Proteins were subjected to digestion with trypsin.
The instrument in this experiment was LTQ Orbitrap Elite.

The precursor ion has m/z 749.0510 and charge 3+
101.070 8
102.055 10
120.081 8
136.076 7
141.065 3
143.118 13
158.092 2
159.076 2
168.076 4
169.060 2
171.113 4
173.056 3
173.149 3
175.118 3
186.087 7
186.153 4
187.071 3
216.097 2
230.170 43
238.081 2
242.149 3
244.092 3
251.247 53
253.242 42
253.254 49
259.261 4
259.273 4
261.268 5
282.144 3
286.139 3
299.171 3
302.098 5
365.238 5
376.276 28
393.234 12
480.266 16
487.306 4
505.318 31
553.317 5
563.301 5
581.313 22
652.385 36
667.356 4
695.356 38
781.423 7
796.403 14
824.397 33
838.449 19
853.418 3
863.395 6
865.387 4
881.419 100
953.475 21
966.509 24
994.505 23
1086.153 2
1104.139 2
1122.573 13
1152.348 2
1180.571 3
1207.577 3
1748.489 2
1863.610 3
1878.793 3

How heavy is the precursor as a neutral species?
2244.131 Da, found by subtracting 1.00728 from the m/z and multiplying the difference by 3.

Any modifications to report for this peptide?
Yes (a TMT 6/10/11-plex tag on the N-terminus and a TMT 6/10/11-plex tag on K16).

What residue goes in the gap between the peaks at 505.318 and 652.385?
The distance between the peaks is 147.067, which fits the residue mass of phenylalanine (F), 147.068.

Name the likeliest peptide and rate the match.
(tmt)-YSTNEGLQGLDGEFEK(tmt) (99%)

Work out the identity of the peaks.
101.07: Imm-Q
102.06: Imm-E
120.08: Imm-F
136.08: Imm-Y
143.12: internal-GL-CO
158.09: internal-QG-CO
159.08: internal-EG-CO
169.06: internal-EG-H2O
171.11: internal-GL
173.06: internal-DG
186.09: internal-QG
187.07: internal-EG
216.10: internal-TN
230.17: cleaved tag
242.15: internal-LQ
244.09: internal-NE
286.14: internal-GLD
299.17: internal-GLQ
302.10: internal-DGE
365.24: a1
376.28: y1
393.23: b1
480.27: b2
487.31: y2-H2O
505.32: y2
553.32: a3
563.30: b3-H2O
581.31: b3
652.39: y3
667.36: a4
695.36: b4
781.42: y4
796.40: a5
824.40: b5
838.45: y5
881.42: b6
953.48: y6
966.51: a7
994.51: b7
1122.57: b8

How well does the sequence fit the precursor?
Referenced to the computed m/z of 749.0511, the error is -0.2 ppm.

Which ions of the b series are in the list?
b1, b2, b3, b4, b5, b6, b7 and b8.